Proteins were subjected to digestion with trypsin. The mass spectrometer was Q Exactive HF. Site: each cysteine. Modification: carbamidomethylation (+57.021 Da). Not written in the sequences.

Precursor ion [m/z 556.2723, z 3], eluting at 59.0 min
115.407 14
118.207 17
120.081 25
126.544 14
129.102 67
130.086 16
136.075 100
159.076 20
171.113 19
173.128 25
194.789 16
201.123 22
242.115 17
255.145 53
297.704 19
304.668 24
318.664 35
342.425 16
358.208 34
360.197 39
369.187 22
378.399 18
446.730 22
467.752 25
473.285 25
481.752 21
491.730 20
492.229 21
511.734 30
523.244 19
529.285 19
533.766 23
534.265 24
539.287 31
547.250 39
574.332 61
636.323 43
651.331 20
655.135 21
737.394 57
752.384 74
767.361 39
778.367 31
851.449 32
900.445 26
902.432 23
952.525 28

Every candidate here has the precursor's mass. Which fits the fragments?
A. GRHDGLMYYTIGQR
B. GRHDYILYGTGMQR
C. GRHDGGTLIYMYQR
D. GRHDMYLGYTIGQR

The answer is GRHDGLMYYTIGQR, option A.

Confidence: very likely, 90%
Identified fragments: {"136.075": "imm. Y", "318.664": "b6 2+", "360.197": "y3", "473.285": "y4", "523.244": "b5", "547.250": "b9 2+", "574.332": "y5", "636.323": "b6", "737.394": "y6", "767.361": "b7", "900.445": "y7"}